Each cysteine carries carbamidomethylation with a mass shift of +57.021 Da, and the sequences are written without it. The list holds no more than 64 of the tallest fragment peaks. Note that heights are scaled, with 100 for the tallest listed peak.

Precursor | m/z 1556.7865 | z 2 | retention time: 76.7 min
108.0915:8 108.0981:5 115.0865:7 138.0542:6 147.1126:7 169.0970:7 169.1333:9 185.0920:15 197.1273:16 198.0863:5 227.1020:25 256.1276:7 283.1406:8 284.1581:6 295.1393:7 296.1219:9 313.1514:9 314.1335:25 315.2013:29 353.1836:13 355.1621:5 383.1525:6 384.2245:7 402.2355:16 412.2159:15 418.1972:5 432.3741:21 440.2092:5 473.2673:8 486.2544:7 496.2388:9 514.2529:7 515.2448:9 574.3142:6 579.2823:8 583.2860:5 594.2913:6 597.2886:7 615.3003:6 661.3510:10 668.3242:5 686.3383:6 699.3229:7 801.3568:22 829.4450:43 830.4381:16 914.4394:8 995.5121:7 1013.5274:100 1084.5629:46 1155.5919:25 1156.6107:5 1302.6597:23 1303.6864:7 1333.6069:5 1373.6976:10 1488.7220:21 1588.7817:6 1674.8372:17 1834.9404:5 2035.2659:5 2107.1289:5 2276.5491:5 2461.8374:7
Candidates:
1. GASPVPESSLTADLLSVDAFAAPSPASTASPAK: near certain
Modifications: none
Precursor error: -0.9 ppm
Intensity explained: 72%
Bond coverage: 16 of 32
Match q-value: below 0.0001
Protein: Clathrin coat assembly protein AP180 (Snap91, Q61548)
Location: 598-630
Species: Mus musculus
Neutral mass: 3111.558 Da
Residues the ladder does not order: G1-P4, P6-L15, S16-V17, P23-S24, P25-A26, P31-A32
Annotation: {"y1": 147.1126, "AP internal": 169.0970, "PV-CO internal": 169.1333, "SP internal": 185.0920, "PV internal": 197.1273, "b3-H2O": 198.0863, "PE internal": 227.1020, "ASP internal": 256.1276, "SPV internal": 284.1581, "b4-H2O": 295.1393, "PES-H2O internal": 296.1219, "b4": 313.1514, "PES internal": 314.1335, "y3": 315.2013, "APSP internal": 353.1836, "y4-H2O": 384.2245, "y4": 402.2355, "b5": 412.2159, "PSPAS internal": 440.2092, "y5": 473.2673, "PESSL internal": 514.2529, "PASTAS internal": 515.2448, "y6": 574.3142, "PVPESS internal": 597.2886, "PESSLT internal": 615.3003, "y7": 661.3510, "y9": 829.4450, "y11-H2O": 995.5121, "y11": 1013.5274, "y12": 1084.5629, "y13": 1155.5919, "y14": 1302.6597, "y15": 1373.6976, "y16": 1488.7220, "y18": 1674.8372}

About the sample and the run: This sample is of Mus musculus origin. Recorded for this sample: strain: C57BL/6J; material: hippocampus; time: 7 days after status epilepticus induction. The peptides result from digestion with trypsin. Source instrument: Q Exactive.